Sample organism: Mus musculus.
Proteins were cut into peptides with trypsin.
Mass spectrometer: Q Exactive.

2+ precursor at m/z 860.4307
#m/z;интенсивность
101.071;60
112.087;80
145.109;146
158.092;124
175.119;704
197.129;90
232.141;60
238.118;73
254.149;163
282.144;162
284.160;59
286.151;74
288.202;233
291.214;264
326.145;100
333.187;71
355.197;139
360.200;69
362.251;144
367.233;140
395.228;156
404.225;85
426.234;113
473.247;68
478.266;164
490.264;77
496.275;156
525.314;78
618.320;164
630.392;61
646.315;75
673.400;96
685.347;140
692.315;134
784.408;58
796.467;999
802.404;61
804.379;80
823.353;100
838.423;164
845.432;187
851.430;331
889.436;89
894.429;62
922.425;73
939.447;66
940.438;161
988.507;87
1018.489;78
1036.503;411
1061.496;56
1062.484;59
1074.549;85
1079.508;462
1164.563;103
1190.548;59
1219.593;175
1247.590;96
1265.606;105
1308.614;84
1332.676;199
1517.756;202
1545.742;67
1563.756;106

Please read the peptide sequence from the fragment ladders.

From precursor m/z 860.4307 and charge 2+, the neutral mass comes to 1718.847 Da.

Series: y; read from: C-terminus; start: water plus a proton (19.018):
y1 291.214: +272.196 = K(+144.10)
y2 362.251: +71.037 = A
y3 525.314: +163.063 = Y
y4 685.347: +160.033 = C(+57.02)
y5 784.408: +99.061 = V
MH+ - last y ion: 935.45 = an open gap

Stepping through the b ions from the N-terminus, beginning from a proton (1.007):
b1 232.141: +231.134 = S with the terminal +144.10
b2 333.187: +101.046 = T
b3 404.225: +71.038 = A
b5 692.315: +288.090 = a gap that fits C(+57.02) + Q (order open)
b6 823.353: +131.038 = M

b 823.353 plus y 784.408 differs from the neutral mass plus two protons by 113.10 = L/I

Combined: (itraq4)-STA(288.090 Da)MLVC(cam)YAK(itraq4). These steps give only the mass of each gap. Each L may be isoleucine.

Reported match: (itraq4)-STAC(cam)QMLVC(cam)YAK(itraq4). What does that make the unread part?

Gap 288.090 -> C(cam)Q (288.089)
Peptide mass: 1718.840 Da (calculated).

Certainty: confident, 99%
Peaks accounted for: y1 291.214 | tag ion 145.109 | y2 362.251 | y4 685.347 | b5 692.315 | b6 823.353 | b3 404.225 | y3 525.314 | b2 333.187 | Imm-Q 101.071 | b1 232.141 | y5 784.408